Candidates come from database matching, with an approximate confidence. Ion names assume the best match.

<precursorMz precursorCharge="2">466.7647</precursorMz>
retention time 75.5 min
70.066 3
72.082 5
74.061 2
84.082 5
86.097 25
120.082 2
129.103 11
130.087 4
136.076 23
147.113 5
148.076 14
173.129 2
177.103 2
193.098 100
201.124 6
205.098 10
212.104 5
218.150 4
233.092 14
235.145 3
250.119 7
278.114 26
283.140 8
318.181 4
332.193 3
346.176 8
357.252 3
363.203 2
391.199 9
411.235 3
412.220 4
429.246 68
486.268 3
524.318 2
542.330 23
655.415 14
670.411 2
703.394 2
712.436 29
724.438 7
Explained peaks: 70.066: imm(P); 84.082: imm(K-NH3); 86.097: imm(L/I); 129.103: y1-H2O; 130.087: y1-NH3; 136.076: imm(Y); 147.113: y1; 193.098: a1; 201.124: y2-NH3; 212.104: internal PN; 218.150: y2; 250.119: a2; 278.114: b2; 283.140: internal PNA; 332.193: y3; 363.203: a3; 391.199: b3; 411.235: y4-H2O; 412.220: y4-NH3; 429.246: y4; 486.268: b4-H2O; 542.330: y5; 655.415: y6; 712.436: y7
Proposed sequence: [Carbamidomethyl]-YGLLPNAK - highly likely
Molecular formula: C43H69N11O12
Monoisotopic mass: 931.5127 Da
Error: +2.3 ppm
Species: Saccharomyces cerevisiae
Order not fixed by the main ion series: none

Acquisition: Organism: Saccharomyces cerevisiae. Enzyme used for proteolysis: trypsin. Instrument and fragmentation method: Q Exactive, HCD.